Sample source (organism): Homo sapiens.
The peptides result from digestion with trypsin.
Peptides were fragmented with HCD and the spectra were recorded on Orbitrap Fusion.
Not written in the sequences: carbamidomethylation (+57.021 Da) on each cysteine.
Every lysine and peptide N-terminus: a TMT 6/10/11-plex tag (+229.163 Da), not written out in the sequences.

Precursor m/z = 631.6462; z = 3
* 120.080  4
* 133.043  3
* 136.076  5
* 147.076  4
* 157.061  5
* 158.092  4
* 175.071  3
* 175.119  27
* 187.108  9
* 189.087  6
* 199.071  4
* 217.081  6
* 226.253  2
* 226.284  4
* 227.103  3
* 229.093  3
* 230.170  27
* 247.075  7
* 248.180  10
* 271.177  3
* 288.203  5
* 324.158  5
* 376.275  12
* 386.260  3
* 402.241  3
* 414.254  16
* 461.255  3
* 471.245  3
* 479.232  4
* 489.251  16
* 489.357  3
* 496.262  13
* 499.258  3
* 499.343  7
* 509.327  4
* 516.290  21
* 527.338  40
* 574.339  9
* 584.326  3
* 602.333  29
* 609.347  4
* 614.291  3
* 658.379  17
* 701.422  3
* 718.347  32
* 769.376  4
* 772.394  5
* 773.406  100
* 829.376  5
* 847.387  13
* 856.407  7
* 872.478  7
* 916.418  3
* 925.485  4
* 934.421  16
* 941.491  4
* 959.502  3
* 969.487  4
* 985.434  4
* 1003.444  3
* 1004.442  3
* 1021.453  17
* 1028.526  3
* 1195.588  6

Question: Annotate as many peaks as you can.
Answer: 147.076 SS-CO internal; 157.061 SS-H2O internal; 158.092 y1-NH3; 175.071 SS internal; 175.119 y1; 187.108 VS internal; 189.087 SE-CO internal; 199.071 SE-H2O internal; 217.081 SE internal; 229.093 NN internal; 230.170 cleaved tag; 247.075 MD internal; 271.177 y2-NH3; 288.203 y2; 386.260 a2; 414.254 b2; 499.258 y4-NH3; 499.343 a3; 509.327 b3-H2O; 516.290 y4; 527.338 b3; 614.291 y5-NH3; 658.379 b4; 718.347 y6; 773.406 b5; 829.376 y7-H2O; 847.387 y7; 872.478 b6; 916.418 y8-H2O; 934.421 y8; 941.491 b7-H2O; 959.502 b7; 1003.444 y9-H2O; 1004.442 y9-H2O isotope; 1021.453 y9; 1028.526 b8-H2O

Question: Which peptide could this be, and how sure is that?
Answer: PSLMDVSSESDNNIR
How sure: 0.99

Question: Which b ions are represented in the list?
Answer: b2, b3, b4, b5, b6 and b7.

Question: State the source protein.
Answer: E3 ubiquitin-protein ligase NEDD4-like (NEDD4L, Q96PU5), residues 224 to 238.

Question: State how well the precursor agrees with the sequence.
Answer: By calculation the m/z is 631.6456, which means an error of +1.0 ppm.

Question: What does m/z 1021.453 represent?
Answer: m/z 1021.453 is assigned as y9, that is, the last 9 residues (SSESDNNIR), charge 1+.